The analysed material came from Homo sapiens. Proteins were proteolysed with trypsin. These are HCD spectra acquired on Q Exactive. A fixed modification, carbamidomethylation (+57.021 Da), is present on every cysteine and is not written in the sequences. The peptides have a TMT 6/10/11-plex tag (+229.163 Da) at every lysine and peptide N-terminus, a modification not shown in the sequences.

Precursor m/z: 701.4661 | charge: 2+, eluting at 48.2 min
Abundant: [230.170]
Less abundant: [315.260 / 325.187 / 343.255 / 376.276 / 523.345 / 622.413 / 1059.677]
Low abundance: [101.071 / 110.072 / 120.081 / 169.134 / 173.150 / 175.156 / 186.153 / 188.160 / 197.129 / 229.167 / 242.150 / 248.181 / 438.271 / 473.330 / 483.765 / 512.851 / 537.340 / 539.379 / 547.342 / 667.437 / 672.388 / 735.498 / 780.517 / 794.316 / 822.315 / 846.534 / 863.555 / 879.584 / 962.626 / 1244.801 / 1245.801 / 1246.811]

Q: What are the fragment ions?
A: 376.28 [y1 +K], 523.35 [y2 +F], 622.41 [y3 +V], 735.50 [y4 +L], 863.56 [y5 +Q], 962.63 [y6 +V], 1059.68 [y7 +P], 343.26 [b1 +I], 539.38 [b3 +PV], 667.44 [b4 +Q], 780.52 [b5 +L], 879.58 [b6 +V], 846.53 [y5-NH3], 315.26 [a1], 169.13 [internal PV-CO], 197.13 [internal PV], 242.15 [internal QL], 325.19 [internal PVQ], 438.27 [internal PVQL], 537.34 [internal PVQLV], 101.07 [immonium Q], 120.08 [immonium F], 230.17 [cleaved tag]

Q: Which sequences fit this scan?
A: IPVQLVFK, 99%

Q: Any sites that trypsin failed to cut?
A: Missed cleavages: none.

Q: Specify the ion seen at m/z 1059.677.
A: The peak at m/z 1059.677 is assigned to y7, which represents the last 7 residues (PVQLVFK), charge 1+.

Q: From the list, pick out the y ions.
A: y1, y2, y3, y4, y5, y6 and y7.